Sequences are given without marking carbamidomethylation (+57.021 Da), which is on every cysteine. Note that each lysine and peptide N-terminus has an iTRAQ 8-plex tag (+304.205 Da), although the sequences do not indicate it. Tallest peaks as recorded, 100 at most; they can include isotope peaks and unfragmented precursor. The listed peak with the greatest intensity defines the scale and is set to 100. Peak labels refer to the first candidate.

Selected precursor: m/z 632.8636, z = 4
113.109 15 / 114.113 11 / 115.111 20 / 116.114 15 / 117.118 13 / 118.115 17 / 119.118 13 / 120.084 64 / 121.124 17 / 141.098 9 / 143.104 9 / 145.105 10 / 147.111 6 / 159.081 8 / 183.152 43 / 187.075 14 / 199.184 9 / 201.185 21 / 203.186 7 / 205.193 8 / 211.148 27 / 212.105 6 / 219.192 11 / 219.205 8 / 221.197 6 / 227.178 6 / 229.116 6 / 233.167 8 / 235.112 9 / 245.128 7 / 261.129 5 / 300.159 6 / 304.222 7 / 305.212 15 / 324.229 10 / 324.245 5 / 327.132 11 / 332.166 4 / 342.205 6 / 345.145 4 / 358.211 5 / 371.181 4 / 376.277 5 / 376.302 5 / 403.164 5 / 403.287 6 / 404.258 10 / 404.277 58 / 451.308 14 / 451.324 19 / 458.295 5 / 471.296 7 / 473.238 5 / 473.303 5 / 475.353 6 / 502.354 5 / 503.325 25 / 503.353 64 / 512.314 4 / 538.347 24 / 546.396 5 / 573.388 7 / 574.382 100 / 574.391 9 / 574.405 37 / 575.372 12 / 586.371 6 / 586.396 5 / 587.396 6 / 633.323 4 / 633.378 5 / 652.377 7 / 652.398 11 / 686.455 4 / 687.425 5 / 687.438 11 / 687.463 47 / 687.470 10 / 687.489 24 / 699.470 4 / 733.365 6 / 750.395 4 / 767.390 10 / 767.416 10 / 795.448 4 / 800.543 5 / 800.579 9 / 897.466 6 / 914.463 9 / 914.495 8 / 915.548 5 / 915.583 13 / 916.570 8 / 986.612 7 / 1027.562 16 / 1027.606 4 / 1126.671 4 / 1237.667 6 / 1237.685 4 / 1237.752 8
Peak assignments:
113.109: reporter ion
114.113: reporter ion
115.111: reporter ion
116.114: reporter ion
117.118: reporter ion
118.115: reporter ion
119.118: reporter ion
305.212: cleaved tag
358.211: internal-FPI
376.277: a1
404.277: b1
451.324: y1
471.296: internal-FPIL
475.353: a2
503.353: b2
538.347: y2
546.396: a3
574.391: b3
652.398: y3
687.470: b4
750.395: y4-NH3
767.416: y4
800.543: b5
897.466: y5-NH3
914.495: y5
915.583: b6
986.612: b7
1027.562: y6
1126.671: b9-H2O
1237.685: y8
Potential peptides:
1) VVALLDAASFPILFDNSK - confident
Chemical formula: C104[13C]14H190N26[15N]2O32; Error: -10.2 ppm

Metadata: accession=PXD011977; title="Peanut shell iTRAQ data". The sample was obtained from Arachis hypogaea. Sample conditions: run type: fraction series; material: shell; extract: high-pH reversed-phase peptide fraction; itraq channels: mixed treatment conditions. The proteins were cleaved with trypsin. Mass spectrometer: TripleTOF 5600.